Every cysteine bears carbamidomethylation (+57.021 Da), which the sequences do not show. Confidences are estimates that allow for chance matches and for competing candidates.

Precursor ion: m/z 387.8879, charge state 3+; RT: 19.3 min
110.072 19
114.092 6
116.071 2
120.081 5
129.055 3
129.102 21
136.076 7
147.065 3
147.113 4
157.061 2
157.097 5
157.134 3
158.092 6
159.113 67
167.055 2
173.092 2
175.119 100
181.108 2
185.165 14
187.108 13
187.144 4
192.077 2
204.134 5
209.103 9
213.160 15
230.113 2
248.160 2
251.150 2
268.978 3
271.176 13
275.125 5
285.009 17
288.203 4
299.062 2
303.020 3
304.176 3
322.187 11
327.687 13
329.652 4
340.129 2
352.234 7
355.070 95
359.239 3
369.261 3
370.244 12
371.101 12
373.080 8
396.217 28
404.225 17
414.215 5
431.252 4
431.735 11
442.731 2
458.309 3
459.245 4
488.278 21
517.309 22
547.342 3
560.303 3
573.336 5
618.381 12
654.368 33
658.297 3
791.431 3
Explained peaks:
imm. H	110.072
y1-NH3	158.092
a2	159.113
internal AT	173.092
y1	175.119
internal AH-CO	181.108
internal VL-CO	185.165
b2	187.108
internal AH	209.103
internal VL	213.160
internal GAT	230.113
internal HL	251.150
internal HH	275.125
internal LAH	322.187
y6 2+	327.687
y7 2+	396.217
y4	404.225
y8 2+	431.735
internal LAHH	459.245
y9 2+	488.278
y5	517.309
y6	654.368
y7	791.431
Best match: SVLAHHLGATR - near certain
Mods: none | Theoretical neutral mass: 1160.6414 Da | Explained intensity: 58% | Backbone bonds with an ion: 7 of 10 | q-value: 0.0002 | From protein: Vacuolar sorting protein Vps3844 C-terminal domain-containing protein (A0A0F7SN22) | Residues: 54-64

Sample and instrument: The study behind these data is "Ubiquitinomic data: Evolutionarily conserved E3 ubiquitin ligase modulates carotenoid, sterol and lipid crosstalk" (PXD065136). Origin (species): Phaffia rhodozyma. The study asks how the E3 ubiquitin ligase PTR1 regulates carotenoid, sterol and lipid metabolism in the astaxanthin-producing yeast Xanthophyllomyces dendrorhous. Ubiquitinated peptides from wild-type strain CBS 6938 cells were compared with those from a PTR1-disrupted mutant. The protein sample was treated with trypsin for digestion. Tandem mass spectra were obtained on Q Exactive HF-X by means of HCD fragmentation.